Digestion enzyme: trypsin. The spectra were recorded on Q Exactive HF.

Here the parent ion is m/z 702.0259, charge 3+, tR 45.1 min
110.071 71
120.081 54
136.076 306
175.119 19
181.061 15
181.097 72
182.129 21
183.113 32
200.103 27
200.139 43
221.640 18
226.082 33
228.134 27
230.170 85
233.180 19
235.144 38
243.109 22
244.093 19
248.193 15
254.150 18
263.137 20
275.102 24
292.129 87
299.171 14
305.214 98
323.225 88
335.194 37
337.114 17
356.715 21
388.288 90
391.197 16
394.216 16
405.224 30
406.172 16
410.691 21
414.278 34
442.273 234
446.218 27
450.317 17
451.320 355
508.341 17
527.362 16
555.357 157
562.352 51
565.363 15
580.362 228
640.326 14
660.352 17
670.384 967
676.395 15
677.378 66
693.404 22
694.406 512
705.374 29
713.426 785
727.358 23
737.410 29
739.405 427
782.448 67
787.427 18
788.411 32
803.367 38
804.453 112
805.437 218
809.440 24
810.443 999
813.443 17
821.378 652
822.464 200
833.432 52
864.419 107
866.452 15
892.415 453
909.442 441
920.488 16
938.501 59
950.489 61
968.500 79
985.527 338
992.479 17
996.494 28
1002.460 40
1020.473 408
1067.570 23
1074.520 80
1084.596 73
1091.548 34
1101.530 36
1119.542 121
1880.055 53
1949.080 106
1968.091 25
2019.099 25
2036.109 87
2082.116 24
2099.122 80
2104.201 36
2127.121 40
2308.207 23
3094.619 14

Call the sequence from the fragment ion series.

The neutral mass of the precursor (m/z 702.0259, 3+) is 2103.056 Da.

Beginning at water plus a proton (19.018), read the y ions from the C-terminus:
y1 451.320: +432.302 = K(+304.21)
y2 580.362: +129.042 = E
y3 694.406: +114.044 = N
y4 822.464: +128.058 = Q
y5 985.527: +163.063 = Y
y6 1084.596: +99.069 = V
End of the y ladder to MH+: 1019.47 = an unresolved gap

Beginning at a proton (1.007), read the b ions from the N-terminus:
b1 442.273: +441.266 = H with the terminal +304.21
b2 555.357: +113.084 = L/I
b3 670.384: +115.027 = D
b4 821.378: +150.994 = C(+47.98)
b5 892.415: +71.037 = A
b6 1020.473: +128.058 = Q
b7 1119.542: +99.069 = V

The spectrum matches (+304.21)-HIDC(+47.98)AQVYQNEK(+304.21), whose calculated mass is 2103.055 Da. These steps cannot tell L from I.

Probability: 90%
Peaks accounted for:
451.320	y1
580.362	y2
694.406	y3
822.464	y4
985.527	y5
1084.596	y6
442.273	b1
221.640	b1^2+
555.357	b2
670.384	b3
821.378	b4
892.415	b5
1020.473	b6
1119.542	b7
562.352	y2-18
676.395	y3-18
677.378	y3-17
804.453	y4-18
805.437	y4-17
968.500	y5-17
1067.570	y6-17
803.367	b4-18
1002.460	b6-18
1101.530	b7-18
414.278	a1
527.362	a2
864.419	a5
992.479	a6
1091.548	a7
200.103	int AQ
200.139	int QV-28
226.082	int NE-18
228.134	int QV
235.144	int VY-28
243.109	int QN
244.093	int NE
263.137	int VY
292.129	int YQ
299.171	int AQV
391.197	int QVY
406.172	int YQN
110.071	Imm-H
136.076	Imm-Y
305.214	tag ion